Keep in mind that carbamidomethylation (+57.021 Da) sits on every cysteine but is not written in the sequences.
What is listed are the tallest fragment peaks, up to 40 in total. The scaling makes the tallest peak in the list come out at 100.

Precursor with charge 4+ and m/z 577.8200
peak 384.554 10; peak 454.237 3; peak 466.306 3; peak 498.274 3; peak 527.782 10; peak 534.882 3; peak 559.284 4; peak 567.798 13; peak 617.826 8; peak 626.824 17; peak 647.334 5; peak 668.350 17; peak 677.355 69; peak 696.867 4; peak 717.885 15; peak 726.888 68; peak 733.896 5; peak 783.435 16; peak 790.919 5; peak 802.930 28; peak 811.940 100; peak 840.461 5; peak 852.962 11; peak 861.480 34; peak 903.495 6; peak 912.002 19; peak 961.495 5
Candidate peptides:
1. AMGILTVGIVTTPFSFEGRRR, 90%
Modified residues: none
Calculated mass: 2307.2522 Da
Bonds covered: 8 of 20
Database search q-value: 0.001
Neutral mass: 2307.251 Da
Order not fixed by the main ion series: A1-L5, T12-P13, F14-R21
Assigned peaks: {"811.940": "y14^2+", "677.355": "y11^2+", "726.888": "y12^2+", "861.480": "y15^2+", "802.930": "y14-18^2+", "912.002": "y16^2+", "668.350": "y11-18^2+", "626.824": "y10^2+", "783.435": "y13^2+", "717.885": "y12-18^2+", "567.798": "y9-17^2+", "852.962": "y15-17^2+", "527.782": "y8^2+", "617.826": "y10-18^2+", "903.495": "y16-17^2+"}

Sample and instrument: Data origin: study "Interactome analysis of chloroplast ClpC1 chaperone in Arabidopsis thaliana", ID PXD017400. The sample was prepared from Arabidopsis thaliana. Conditions of this sample: material: rosette leaf, StrepTactin affinity eluate. Digestion protease: trypsin. Instrument for these spectra: Q Exactive.